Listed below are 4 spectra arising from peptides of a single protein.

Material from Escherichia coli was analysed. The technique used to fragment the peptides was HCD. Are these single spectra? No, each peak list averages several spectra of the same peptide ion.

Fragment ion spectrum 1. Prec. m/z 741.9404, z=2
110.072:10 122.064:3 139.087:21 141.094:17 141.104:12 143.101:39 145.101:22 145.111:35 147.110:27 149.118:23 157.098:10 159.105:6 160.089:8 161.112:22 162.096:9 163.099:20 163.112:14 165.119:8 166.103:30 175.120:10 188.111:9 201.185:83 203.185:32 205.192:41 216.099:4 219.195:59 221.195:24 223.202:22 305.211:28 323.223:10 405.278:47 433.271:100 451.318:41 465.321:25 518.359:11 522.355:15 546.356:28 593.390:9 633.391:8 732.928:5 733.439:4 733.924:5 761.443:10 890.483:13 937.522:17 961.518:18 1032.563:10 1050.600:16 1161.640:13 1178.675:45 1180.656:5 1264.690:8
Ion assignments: 305.211 (tag ion) | 405.278 (a1) | 433.271 (b1) | 451.318 (y1) | 518.359 (a2) | 522.355 (y2) | 546.356 (b2) | 593.390 (y3) | 633.391 (b3) | 732.928 (precursor-H2O++) | 733.439 (a4) | 761.443 (b4) | 890.483 (b5) | 937.522 (y6) | 961.518 (b6) | 1032.563 (b7) | 1050.600 (y7)
Shortlist:
1. (+304.21)-QISQEAAK(+304.21): very high

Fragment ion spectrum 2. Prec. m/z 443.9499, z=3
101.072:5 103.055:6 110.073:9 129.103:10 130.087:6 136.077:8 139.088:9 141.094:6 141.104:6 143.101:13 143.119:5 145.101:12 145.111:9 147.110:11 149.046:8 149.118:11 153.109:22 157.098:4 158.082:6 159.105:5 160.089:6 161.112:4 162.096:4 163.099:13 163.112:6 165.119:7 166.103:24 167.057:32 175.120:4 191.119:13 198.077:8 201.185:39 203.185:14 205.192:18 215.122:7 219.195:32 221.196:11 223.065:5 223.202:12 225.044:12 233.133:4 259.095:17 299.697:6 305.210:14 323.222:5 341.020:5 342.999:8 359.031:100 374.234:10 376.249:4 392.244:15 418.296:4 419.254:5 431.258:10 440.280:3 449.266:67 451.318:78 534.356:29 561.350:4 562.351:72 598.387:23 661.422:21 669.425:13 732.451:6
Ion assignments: 299.697 (y2++) | 305.210 (tag ion) | 392.244 (b1) | 431.258 (b2-H2O) | 449.266 (b2) | 451.318 (y1) | 534.356 (a3) | 562.351 (b3) | 598.387 (y2) | 661.422 (b4) | 669.425 (y3) | 732.451 (b5)
Shortlist:
1. (+304.21)-SGIVAFK(+304.21): very high

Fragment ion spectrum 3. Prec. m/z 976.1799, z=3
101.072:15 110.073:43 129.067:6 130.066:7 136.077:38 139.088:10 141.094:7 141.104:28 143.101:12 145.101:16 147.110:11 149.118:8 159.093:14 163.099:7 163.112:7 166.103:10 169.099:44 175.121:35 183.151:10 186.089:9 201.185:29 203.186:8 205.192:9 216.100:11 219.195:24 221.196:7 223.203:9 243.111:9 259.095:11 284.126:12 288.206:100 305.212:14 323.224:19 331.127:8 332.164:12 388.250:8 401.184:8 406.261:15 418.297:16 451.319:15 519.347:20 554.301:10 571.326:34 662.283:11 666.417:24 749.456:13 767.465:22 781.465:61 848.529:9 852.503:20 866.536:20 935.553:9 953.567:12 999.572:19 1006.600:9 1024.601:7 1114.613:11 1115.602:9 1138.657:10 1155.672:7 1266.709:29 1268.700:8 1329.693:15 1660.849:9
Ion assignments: 101.072 (imm. Q) | 129.067 (int. AG) | 136.077 (imm. Y) | 141.104 (int. PA-CO) | 169.099 (int. PA) | 175.121 (y1) | 186.089 (int. GQ) | 216.100 (int. SQ) | 243.111 (int. GGQ) | 284.126 (int. PAD) | 288.206 (y2) | 305.212 (tag ion) | 331.127 (int. SQD) | 332.164 (int. PAY) | 406.261 (b1) | 519.347 (b2) | 554.301 (y5-NH3) | 571.326 (y5) | 662.283 (int. PAYSQD) | 666.417 (b3) | 749.456 (b4-H2O) | 767.465 (b4) | 781.465 (y7) | 848.529 (b5-H2O) | 852.503 (y8) | 866.536 (b5) | 935.553 (b6-H2O) | 953.567 (b6) | 999.572 (y9) | 1006.600 (b7-H2O) | 1024.601 (b7) | 1114.613 (y10) | 1115.602 (y10 13C) | 1138.657 (b9) | 1266.709 (b10) | 1329.693 (y12) | 1660.849 (y15)
Shortlist:
1. (+304.21)-TLFTVSAGGQPAYSQDFAPLPADIR: very high

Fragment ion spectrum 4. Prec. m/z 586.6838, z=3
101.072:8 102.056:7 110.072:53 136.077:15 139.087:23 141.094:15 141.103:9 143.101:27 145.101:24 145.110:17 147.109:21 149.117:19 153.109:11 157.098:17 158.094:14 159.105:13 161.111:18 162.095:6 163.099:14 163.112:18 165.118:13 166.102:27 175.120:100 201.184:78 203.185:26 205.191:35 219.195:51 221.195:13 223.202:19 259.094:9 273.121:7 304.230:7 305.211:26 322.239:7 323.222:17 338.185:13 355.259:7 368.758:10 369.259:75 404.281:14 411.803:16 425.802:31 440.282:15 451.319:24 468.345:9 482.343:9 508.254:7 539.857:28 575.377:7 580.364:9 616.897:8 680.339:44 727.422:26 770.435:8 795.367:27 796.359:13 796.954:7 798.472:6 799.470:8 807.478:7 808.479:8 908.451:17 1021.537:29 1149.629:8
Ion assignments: 158.094 (y1-NH3) | 175.120 (y1) | 273.121 (y2-NH3) | 305.211 (tag ion) | 369.259 (b1++) | 425.802 (b2++) | 482.343 (b3++) | 508.254 (y4) | 539.857 (b4++) | 575.377 (b5++) | 616.897 (b6-H2O++) | 680.339 (y6) | 795.367 (y7) | 796.359 (y7 13C) | 908.451 (y8) | 1021.537 (y9)
Shortlist:
1. (+304.21)-K(+304.21)LIDATFADR: very high

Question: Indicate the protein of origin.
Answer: Succinylornithine transaminase (astC, P77581).

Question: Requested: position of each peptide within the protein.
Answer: KLIDATFADR (89-98), SGIVAFK (129-135), TLFTVSAGGQPAYSQDFAPLPADIR (142-166), QISQEAAK (353-360).

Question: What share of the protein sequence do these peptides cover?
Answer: 50 of its 406 residues (12%).